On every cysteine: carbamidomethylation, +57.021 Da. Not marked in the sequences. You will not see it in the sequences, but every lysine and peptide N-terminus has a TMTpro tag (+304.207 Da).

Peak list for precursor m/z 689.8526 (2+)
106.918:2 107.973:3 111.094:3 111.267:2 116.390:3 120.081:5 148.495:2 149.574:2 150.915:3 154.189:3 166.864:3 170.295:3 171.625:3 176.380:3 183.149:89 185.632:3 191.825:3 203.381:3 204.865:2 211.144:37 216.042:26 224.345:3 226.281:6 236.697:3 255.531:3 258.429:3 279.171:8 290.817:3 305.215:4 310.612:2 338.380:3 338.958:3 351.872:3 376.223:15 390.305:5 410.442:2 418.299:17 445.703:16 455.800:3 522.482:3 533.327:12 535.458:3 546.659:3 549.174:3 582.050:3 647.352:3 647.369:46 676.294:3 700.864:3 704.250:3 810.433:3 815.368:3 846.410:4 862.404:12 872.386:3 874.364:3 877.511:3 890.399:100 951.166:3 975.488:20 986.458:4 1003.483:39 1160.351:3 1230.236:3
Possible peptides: {"IDNY(ph)IPIF": "high"}
Mods: phosphorylation on Y4 | Formula: C57[13C]7H97N10[15N]2O19P | Calculated mass: 1377.6906 Da | Share of listed intensity explained: 75% | Backbone bonds with an ion: 6 of 7 | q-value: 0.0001 | From protein: V-type proton ATPase subunit d 1 (ATP6V0D1, P61421) | Protein positions: 344-351 | Organism: Homo sapiens | Residues whose order the peaks leave open: I7-F8
Labelled peaks: 120.081 (imm F); 183.149 (internal-IP-CO); 211.144 (internal-IP); 216.042 (imm Y(ph)); 279.171 (y2); 305.215 (intact tag); 376.223 (y3); 390.305 (a1); 418.299 (b1); 533.327 (b2); 647.369 (b3); 862.404 (a4); 872.386 (b4-H2O); 890.399 (b4); 975.488 (a5); 986.458 (b5-NH3); 1003.483 (b5)

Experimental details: The sample material stems from Homo sapiens. Experimental condition: material: cultured cancer cells; medium: RPMI-1640 with 10% FBS; extract: phosphotyrosine peptide immunoprecipitation then Fe-NTA enrichment. Digestion protease: trypsin. Peptides were fragmented with HCD and the spectra were recorded on Orbitrap Exploris 480.